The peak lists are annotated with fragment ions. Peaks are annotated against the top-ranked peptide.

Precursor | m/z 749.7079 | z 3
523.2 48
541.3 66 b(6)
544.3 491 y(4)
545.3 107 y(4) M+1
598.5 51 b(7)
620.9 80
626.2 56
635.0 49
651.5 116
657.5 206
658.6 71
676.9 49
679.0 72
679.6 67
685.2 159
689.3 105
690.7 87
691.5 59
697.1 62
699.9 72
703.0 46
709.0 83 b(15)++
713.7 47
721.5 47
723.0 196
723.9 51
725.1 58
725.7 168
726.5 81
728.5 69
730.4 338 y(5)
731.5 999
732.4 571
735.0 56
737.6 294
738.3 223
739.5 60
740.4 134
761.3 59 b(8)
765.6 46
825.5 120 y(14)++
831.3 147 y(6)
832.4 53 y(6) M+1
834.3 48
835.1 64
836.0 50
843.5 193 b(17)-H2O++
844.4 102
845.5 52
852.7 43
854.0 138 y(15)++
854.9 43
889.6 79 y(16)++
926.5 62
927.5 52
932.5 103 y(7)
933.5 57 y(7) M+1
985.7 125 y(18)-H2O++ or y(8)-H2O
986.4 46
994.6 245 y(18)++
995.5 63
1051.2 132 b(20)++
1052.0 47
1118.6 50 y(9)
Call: GTTPIAGYPTGIDATTWPNWK
Posterior probability: 99%
Modified residues: none | Calculated monoisotopic mass: 2246.1008 Da | Bond coverage: 11 of 20 | Protein: Vegetative cell wall protein gp1 (GP1, Q9FPQ6) | Protein's organism: Chlamydomonas reinhardtii | Observed mass: 2246.102 Da | Specificity: one end was not made by the enzyme | Stretches of unproven order: G1-T3, P4-I5, P9-I12, D13-A14, P18-W20

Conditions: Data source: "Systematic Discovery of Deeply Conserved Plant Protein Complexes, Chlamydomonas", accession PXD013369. This one is from Chlamydomonas reinhardtii. The sample: run type: fraction series; strain: UTEX 2337 (cell wall-less); material: whole cells; extract: nuclear extract (CelLytic PN kit); method: size exclusion fractionation (BioSep-SEC-s4000), Orbitrap Fusion; fraction: 14. enzyme=trypsin. Fragment tolerance: 0.5 m/z.